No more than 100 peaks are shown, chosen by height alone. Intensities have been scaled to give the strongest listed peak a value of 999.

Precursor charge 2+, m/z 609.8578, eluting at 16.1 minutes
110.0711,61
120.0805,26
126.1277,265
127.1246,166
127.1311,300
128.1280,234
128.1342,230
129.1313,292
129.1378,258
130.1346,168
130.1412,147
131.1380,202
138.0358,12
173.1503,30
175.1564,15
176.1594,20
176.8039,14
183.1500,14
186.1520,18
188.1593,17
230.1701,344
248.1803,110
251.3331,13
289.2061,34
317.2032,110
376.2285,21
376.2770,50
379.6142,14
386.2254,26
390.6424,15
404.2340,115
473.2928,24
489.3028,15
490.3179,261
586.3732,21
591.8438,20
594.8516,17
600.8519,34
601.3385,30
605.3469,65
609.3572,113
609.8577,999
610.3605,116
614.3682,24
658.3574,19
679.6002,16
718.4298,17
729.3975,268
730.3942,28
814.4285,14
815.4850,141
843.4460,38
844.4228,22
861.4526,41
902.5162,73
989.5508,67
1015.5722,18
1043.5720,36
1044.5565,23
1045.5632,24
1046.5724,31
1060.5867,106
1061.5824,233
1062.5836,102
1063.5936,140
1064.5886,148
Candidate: (tmt)-SSPLDNK(tmt) - 0.99
Matched intensity: 76%; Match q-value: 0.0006; Taxon: Homo sapiens; Measured neutral mass: 1217.701 Da; Order not shown by the fragments: none
Assigned peaks:
ion	m/z
reporter ion	126.1277
reporter ion	127.1246
reporter ion	127.1311
reporter ion	128.1280
reporter ion	128.1342
reporter ion	129.1313
reporter ion	129.1378
reporter ion	130.1346
reporter ion	130.1412
reporter ion	131.1380
intact tag	230.1701
a1	289.2061
b1	317.2032
y1	376.2770
b2-H2O	386.2254
b2	404.2340
a3	473.2928
y2	490.3179
a4	586.3732
precursor-H2O²⁺	600.8519
precursor-NH3²⁺	601.3385
y3	605.3469
precursor²⁺	609.8577
precursor²⁺ M+1	610.3605
b4	614.3682
y4	718.4298
b5	729.3975
b5 M+1	730.3942
y5	815.4850
b6	843.4460
y6	902.5162

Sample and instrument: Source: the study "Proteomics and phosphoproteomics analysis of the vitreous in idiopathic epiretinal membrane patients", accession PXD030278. The biological source of the sample is Homo sapiens. Experimental condition: material: vitreous humor. The enzyme used for digestion was trypsin. Precursors were fragmented using HCD; instrument: Orbitrap Exploris 480.